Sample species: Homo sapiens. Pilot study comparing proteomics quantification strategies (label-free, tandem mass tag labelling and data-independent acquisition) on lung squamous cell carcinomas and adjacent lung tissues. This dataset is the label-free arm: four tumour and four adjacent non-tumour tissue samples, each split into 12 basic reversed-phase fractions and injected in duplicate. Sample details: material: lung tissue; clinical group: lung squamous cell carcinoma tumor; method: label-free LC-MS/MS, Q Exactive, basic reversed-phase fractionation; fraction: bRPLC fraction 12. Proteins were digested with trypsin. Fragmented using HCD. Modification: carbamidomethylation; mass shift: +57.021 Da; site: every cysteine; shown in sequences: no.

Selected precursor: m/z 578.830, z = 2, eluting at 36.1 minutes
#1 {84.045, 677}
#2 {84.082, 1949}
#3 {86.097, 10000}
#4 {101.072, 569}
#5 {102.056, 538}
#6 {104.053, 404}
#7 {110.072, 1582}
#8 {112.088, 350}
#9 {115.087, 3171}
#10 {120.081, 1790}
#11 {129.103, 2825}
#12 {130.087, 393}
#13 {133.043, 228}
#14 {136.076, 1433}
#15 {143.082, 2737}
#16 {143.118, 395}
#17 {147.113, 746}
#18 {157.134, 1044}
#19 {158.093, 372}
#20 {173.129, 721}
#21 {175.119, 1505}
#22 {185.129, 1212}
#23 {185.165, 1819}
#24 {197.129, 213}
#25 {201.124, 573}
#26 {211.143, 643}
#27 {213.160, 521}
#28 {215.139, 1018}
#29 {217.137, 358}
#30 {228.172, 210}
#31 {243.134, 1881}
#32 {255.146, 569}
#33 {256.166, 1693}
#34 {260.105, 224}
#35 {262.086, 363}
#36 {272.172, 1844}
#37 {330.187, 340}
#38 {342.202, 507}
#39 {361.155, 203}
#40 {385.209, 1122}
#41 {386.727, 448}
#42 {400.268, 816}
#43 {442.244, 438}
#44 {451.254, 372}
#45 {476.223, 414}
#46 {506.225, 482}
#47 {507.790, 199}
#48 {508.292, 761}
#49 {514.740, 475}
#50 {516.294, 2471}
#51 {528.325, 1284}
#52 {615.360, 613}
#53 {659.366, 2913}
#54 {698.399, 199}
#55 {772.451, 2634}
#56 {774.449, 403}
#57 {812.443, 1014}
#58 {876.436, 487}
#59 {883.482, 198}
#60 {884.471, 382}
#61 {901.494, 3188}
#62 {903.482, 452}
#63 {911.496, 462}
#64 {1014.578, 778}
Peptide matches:
1. [Carbamyl]-VIEIMQKPR, secure, 99%
PTMs: carbamylation on the N-terminus; Source protein: Matrilysin (MMP7, P09237); Location: 78-86; Measured neutral mass: 1155.645 Da
Fragment matches: y1 = 175.119, y2 = 272.172, y3 = 400.268, y4 = 528.325, y5 = 659.366, y5++ = 330.187, y6 = 772.451, y6++ = 386.727, y7 = 901.494, y7++ = 451.254, y8 = 1014.578, y8++ = 507.790, b1 = 143.082, b2 = 256.166, b3 = 385.209, y1-NH3 = 158.093, y2-NH3 = 255.146, y7-H2O = 883.482, y7-NH3 = 884.471, y7-H2O++ = 442.244, a1 = 115.087, a2 = 228.172, int(IE-CO) = 215.139, int(IE) = 243.134, int(MQ) = 260.105, imm(E-H2O) = 84.045, imm(K-NH3) = 84.082, imm(L/I) = 86.097, imm(Q) = 101.072, imm(E) = 102.056, imm(M) = 104.053, imm(R-NH3) = 112.088